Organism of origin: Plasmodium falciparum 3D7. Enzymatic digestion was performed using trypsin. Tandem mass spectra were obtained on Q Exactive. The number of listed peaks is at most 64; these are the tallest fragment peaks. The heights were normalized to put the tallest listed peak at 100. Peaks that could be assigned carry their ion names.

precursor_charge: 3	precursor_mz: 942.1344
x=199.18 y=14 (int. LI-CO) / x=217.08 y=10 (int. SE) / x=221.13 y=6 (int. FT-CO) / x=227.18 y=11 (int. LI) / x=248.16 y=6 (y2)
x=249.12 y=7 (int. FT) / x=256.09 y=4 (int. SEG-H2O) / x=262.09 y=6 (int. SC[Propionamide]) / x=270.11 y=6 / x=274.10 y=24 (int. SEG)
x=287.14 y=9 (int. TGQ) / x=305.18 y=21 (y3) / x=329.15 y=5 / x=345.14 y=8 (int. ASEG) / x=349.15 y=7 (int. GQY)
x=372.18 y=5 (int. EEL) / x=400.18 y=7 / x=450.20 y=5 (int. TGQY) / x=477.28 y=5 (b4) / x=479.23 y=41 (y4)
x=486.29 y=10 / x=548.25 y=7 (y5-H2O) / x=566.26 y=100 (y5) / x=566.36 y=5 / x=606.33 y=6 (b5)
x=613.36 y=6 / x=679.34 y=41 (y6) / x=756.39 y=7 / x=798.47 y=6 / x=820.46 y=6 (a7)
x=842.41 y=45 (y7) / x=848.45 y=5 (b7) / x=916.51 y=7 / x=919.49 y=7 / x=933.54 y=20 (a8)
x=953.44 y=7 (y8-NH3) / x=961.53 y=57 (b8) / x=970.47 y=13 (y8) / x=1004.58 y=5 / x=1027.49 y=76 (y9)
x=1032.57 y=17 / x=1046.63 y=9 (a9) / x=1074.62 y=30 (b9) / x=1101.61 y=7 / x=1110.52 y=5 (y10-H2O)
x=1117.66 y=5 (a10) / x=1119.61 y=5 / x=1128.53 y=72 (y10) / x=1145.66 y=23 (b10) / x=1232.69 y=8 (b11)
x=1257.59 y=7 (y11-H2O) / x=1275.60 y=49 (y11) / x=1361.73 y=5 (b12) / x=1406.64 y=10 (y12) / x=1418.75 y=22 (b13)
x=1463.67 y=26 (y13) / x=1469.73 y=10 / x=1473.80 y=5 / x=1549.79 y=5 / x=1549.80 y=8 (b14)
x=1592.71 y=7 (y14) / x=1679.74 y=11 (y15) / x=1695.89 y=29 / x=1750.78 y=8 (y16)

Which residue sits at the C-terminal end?
The residue is lysine (K).

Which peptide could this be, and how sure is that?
{"YGKKEELIIASEGMFTGQYISC[Propionamide]GTK": 0.90}

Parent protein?
60S ribosomal protein L2 (PF3D7_0516900, Q8I3T9), residues 69 to 93.

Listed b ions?
b4, b5, b7, b8, b9, b10, b11, b12, b13 and b14.

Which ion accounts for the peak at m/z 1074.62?
m/z 1074.62 = b9; the first 9 residues (YGKKEELII), charge 1+.